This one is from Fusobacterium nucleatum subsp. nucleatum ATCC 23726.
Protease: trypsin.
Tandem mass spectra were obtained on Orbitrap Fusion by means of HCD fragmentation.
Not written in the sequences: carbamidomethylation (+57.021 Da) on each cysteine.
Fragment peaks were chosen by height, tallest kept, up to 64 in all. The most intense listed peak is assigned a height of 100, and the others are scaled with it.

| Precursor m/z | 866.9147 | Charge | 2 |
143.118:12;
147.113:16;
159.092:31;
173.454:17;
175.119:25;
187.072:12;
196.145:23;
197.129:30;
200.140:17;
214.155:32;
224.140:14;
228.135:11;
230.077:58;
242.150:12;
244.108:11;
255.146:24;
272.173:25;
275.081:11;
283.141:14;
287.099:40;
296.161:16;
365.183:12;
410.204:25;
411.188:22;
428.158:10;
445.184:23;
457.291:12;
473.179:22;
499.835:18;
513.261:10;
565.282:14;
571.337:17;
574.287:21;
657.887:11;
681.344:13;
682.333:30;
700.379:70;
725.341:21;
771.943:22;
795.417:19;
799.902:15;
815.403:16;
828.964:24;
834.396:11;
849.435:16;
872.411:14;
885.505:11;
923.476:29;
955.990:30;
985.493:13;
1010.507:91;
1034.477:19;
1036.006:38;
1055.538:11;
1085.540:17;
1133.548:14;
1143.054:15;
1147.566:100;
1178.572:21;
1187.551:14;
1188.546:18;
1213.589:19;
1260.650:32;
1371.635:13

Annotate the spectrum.
Imm-W = 159.092; y1 = 175.119; b2 = 230.077; b3 = 287.099; a4 = 445.184; b4 = 473.179; y9-H2O++ = 565.282; y9++ = 574.287; y5 = 682.333; y6 = 795.417; y7 = 923.476; y8 = 1010.507; b9-NH3 = 1034.477; y9 = 1147.566; y10 = 1260.650

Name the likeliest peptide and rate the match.
NDGWIHSQIGWTYR (99%)

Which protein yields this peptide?
Tetratricopeptide repeat protein (HMPREF0397_0477, D5RB92), residues 217 to 230.

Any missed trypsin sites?
Zero.